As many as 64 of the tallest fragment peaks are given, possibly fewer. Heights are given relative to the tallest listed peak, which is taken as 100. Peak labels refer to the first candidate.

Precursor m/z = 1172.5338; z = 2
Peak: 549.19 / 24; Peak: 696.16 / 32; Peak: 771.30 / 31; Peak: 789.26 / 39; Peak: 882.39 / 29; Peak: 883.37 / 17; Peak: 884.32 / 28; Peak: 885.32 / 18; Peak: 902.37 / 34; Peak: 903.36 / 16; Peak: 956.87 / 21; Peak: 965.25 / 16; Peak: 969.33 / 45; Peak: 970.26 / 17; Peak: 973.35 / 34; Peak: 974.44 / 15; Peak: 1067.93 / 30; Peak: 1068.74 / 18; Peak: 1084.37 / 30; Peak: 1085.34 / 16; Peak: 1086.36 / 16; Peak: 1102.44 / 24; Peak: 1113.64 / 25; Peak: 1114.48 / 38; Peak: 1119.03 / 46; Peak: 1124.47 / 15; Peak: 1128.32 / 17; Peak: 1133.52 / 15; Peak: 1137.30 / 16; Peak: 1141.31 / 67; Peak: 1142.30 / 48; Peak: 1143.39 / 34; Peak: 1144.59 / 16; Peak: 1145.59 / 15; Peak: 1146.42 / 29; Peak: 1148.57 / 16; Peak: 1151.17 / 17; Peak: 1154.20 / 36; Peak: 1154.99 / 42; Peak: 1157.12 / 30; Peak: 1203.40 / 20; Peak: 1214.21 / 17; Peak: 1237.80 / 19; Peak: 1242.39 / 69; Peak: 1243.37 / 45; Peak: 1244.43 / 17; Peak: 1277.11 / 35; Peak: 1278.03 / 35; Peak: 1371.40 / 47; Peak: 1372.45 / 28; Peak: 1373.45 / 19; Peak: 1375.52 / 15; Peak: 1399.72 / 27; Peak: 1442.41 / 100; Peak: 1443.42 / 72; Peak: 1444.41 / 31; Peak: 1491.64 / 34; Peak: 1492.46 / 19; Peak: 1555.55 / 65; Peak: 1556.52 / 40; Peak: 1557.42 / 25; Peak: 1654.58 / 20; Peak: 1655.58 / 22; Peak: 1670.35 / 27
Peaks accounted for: 549.19 (y4) | 696.16 (y5) | 771.30 (b8-H2O) | 789.26 (b8) | 882.39 (y6) | 883.37 (y6 13C) | 884.32 (b9-H2O) | 885.32 (b9-H2O 13C) | 902.37 (b9) | 903.36 (b9 13C) | 969.33 (y7) | 970.26 (y7 13C) | 973.35 (b10) | 974.44 (b10 13C) | 1084.37 (y8) | 1085.34 (y8 13C) | 1102.44 (b11) | 1141.31 (y9) | 1142.30 (y9 13C) | 1203.40 (b12) | 1242.39 (y10) | 1243.37 (y10 13C) | 1371.40 (y11) | 1372.45 (y11 13C) | 1375.52 (b14) | 1442.41 (y12) | 1443.42 (y12 13C) | 1555.55 (y13) | 1556.52 (y13 13C) | 1654.58 (y14) | 1655.58 (y14 13C)
Best hit: MLASDTAVIAETGDSWFNC(cam)QK (leaning); else MLSADTAVIAETGDSWFNC(cam)QK (doubtful)
More than one sequence is compatible with the scan.

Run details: Enzyme: trypsin. Fragmentation method: CID. Fragment tolerance: 0.5 m/z.